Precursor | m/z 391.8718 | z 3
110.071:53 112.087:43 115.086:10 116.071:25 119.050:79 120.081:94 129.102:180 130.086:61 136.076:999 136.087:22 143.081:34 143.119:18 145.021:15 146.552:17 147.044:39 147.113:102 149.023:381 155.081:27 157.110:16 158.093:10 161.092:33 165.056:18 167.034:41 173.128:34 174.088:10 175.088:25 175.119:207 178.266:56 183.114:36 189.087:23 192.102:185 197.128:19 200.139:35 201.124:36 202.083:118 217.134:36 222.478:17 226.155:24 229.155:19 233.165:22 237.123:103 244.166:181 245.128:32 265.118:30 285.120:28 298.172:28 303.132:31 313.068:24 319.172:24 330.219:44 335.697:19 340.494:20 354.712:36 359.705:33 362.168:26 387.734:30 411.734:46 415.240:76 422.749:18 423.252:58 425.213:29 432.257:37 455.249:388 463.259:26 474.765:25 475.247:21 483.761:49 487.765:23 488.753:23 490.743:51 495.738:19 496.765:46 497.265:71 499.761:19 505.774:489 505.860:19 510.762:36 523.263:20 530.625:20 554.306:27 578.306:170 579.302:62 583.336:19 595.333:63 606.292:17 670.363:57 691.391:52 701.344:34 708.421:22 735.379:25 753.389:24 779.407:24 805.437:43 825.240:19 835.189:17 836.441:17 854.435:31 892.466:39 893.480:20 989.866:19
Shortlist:
- YTSNIYTRR (secure, 99%)
Elemental formula: C51H80N16O16 | Mass error: -0.2 ppm | Explained intensity: 51% | Bond coverage: 6 of 8 | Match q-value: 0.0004 | Protein match: Ribonucleoside-diphosphate reductase large subunit (RRM1, P23921) | Position in protein: 620-628 | Species: Homo sapiens | Measured neutral mass: 1172.594 Da | Residues the ladder does not order: Y6-R8
Fragment ions:
m/z 112.087: imm(R-17)
m/z 136.076: imm(Y)
m/z 157.110: y1-18
m/z 158.093: y1-17
m/z 161.092: TS-28 internal
m/z 174.088: SN-28 internal
m/z 175.119: y1
m/z 189.087: TS internal
m/z 202.083: SN internal
m/z 237.123: a2
m/z 265.118: b2
m/z 285.120: TSN-18 internal
m/z 298.172: y4(2+)
m/z 303.132: TSN internal
m/z 354.712: y5(2+)
m/z 411.734: y6(2+)
m/z 415.240: y3-17
m/z 455.249: y7(2+)
m/z 496.765: y8-18(2+)
m/z 497.265: y8-17(2+)
m/z 505.774: y8(2+)
m/z 578.306: y4-17
m/z 595.333: y4
m/z 691.391: y5-17
m/z 708.421: y5
m/z 805.437: y6-17
m/z 892.466: y7-17

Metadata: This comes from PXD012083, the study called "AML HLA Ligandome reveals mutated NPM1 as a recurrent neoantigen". In terms of species, the sample is from Homo sapiens. The analysis was done without digesting the sample with a protease. Fragmented by HCD.